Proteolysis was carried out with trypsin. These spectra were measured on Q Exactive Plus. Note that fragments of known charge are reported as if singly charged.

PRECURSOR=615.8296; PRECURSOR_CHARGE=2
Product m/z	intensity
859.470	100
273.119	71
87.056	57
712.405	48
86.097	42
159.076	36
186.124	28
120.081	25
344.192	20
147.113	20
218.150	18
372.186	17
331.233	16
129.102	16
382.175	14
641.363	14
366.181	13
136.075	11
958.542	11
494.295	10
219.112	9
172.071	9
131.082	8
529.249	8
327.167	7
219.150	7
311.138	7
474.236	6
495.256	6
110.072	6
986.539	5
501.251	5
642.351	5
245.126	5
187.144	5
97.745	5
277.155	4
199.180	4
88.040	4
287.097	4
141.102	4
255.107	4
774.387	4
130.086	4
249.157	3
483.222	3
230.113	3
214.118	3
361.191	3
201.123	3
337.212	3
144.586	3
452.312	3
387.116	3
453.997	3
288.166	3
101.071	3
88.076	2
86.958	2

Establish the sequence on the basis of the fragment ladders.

Precursor at m/z 615.8296 and 2+, hence neutral mass 1229.645 Da.

For the y series, read from the C-terminus and start from water plus a proton (19.018):
y1 147.113: +128.095 = K
y2 218.150: +71.037 = A
y3 331.233: +113.083 = L/I
y4 494.295: +163.062 = Y
y5 641.363: +147.068 = F
y6 712.405: +71.042 = A
y7 859.470: +147.065 = F
y8 958.542: +99.072 = V
From the final y ion to the full peptide (MH+): 272.11 = a gap (residues unknown)

b ladder, read from the N-terminal end, beginning with a proton (1.007):
b2 159.076: +158.069 = a mass that would fit A + S, or G + T
b3 273.119: +114.043 = N
b4 372.186: +99.067 = V

Reading, N- to C-terminus: {158.069}NVFAFYLAK (unresolved stretches are given as masses). L = Leu or Ile.

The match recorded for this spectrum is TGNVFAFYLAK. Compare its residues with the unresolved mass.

158.069 Da is TG, whose residues add up to 158.069.
Whole peptide: calculated 1229.644 Da, measured 1229.645.

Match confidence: high, 99%
Labelled peaks:
86.097: Imm-L/I
87.056: Imm-N
120.081: Imm-F
129.102: y1-18
130.086: y1-17
131.082: a2
136.075: Imm-Y
147.113: y1
159.076: b2
172.071: GN internal
186.124: NV-28 internal
201.123: y2-17
214.118: NV internal
218.150: y2
219.112: FA internal
245.126: a3
249.157: YL-28 internal
255.107: b3-18
273.119: b3
277.155: YL internal
311.138: FY internal
331.233: y3
344.192: a4
366.181: FAF internal
372.186: b4
382.175: AFY internal
494.295: y4
495.256: AFYL internal
501.251: b5-18
641.363: y5
712.405: y6
859.470: y7
958.542: y8